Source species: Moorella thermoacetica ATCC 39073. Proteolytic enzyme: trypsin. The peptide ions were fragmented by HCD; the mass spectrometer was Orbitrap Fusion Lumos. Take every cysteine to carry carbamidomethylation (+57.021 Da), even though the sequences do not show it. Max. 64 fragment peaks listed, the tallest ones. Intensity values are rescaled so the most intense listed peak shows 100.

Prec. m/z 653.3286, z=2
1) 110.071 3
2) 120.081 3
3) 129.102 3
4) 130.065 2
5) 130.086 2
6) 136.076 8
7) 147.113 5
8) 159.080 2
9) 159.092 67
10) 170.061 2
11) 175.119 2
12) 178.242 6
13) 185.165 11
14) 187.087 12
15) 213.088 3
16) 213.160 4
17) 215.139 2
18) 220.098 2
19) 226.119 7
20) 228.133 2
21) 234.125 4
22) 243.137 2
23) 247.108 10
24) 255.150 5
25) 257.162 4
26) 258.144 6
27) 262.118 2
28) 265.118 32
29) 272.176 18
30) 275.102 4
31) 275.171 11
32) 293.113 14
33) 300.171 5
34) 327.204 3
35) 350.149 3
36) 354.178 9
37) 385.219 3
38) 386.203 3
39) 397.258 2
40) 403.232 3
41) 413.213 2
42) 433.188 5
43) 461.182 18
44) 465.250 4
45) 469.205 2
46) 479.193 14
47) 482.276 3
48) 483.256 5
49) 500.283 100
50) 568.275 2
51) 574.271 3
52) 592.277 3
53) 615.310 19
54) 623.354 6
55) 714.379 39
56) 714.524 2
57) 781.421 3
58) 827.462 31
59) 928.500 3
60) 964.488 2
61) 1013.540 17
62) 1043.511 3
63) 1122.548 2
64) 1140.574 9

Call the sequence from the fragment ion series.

The precursor's neutral mass is 1304.643 Da, given m/z 653.3286 and charge 2+.

y ladder, read from the C-terminal end, beginning with water plus a proton (19.018):
y1 147.113: +128.095 = K
y2 275.171: +128.058 = Q
y3 403.232: +128.061 = Q
y4 500.283: +97.051 = P
y5 615.310: +115.027 = D
y6 714.379: +99.069 = V
y7 827.462: +113.083 = L/I
y8 1013.540: +186.078 = W
Final y -> MH+: 292.11 = a gap (could be E + Y, in either order)

Series: b; read from: N-terminus; start: a proton (1.007):
b2 293.113: +292.106 = a gap (could be E + Y, in either order)
b3 479.193: +186.080 = W
b4 592.277: +113.084 = L/I

Result: <292.106>WLVDPQQK, incomplete where a mass is shown. L is written for L/I.

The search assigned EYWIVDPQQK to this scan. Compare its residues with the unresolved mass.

292.106 Da is EY, whose residues add up to 292.106.
Total: 1304.640 Da calculated, 1304.643 Da from the precursor.

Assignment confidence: 0.99
Fragment assignments:
ion	m/z
y_1-H2O	129.102
y_1-NH3	130.086
imm. Y	136.076
y_1	147.113
imm. W	159.092
internal-DP	213.088
internal-PQ	226.119
y_2-H2O	257.162
y_2-NH3	258.144
a_2	265.118
internal-WI-CO	272.176
b_2-H2O	275.102
y_2	275.171
b_2	293.113
internal-WI	300.171
internal-YW	350.149
internal-PQQ	354.178
y_3-H2O	385.219
y_3-NH3	386.203
y_3	403.232
b_3-H2O	461.182
internal-DPQQ	469.205
b_3	479.193
y_4-H2O	482.276
y_4-NH3	483.256
y_4	500.283
b_4-H2O	574.271
b_4	592.277
y_5	615.310
y_6	714.379
y_7	827.462
y_8	1013.540
Likely also present: VINFSAGEPDFGTPEHIK (3+), giving b_2 213.160, b_3 327.204, y_3 397.258, y_5 623.354, y_7 781.421, y_9 1043.511, y_10 1140.574